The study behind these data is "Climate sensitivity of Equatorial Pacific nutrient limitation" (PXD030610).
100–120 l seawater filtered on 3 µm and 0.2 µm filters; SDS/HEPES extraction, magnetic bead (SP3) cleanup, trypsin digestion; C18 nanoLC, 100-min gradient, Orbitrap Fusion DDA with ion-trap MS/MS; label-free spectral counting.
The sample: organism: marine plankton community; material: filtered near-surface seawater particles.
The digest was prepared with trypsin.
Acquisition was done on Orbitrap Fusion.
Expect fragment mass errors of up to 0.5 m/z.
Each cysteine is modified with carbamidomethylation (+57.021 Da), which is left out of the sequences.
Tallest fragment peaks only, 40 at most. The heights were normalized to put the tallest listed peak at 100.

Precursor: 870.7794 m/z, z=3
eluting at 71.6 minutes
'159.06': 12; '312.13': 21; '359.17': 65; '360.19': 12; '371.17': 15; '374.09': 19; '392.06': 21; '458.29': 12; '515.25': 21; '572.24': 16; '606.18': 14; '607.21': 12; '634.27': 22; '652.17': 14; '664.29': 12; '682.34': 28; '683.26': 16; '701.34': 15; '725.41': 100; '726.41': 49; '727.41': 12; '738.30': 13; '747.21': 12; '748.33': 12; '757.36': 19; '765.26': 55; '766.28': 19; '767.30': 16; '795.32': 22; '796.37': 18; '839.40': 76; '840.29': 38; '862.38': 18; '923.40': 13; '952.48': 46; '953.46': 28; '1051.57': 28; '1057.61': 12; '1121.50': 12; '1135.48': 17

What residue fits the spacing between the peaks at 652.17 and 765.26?
Peak-to-peak difference 113.09; matches leucine or isoleucine (L/I), residue mass 113.08.

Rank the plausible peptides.
EDM(ox)PYLPDGTPVDIVLNPLGVPSR
Reliability: 99%

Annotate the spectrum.
359.17 y3; 360.19 y3 13C; 374.09 b3-H2O; 392.06 b3; 458.29 y4; 515.25 y5; 634.27 b5-H2O; 652.17 b5; 725.41 y7; 726.41 y7 13C; 738.30 y14(2+); 747.21 b6-H2O; 765.26 b6; 766.28 b6 13C; 839.40 y8; 840.29 y8 13C; 862.38 b7; 923.40 y18(2+); 952.48 y9; 953.46 y9 13C; 1051.57 y10; 1135.48 b10

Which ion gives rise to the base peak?
Assignment for m/z 725.41: y7, i.e. the last 7 residues (PLGVPSR), charge 1+.

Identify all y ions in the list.
y3, y4, y5, y7, y8, y9, y10, y14 and y18.

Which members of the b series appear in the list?
b3, b5, b6, b7 and b10.

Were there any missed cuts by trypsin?
Count: 0.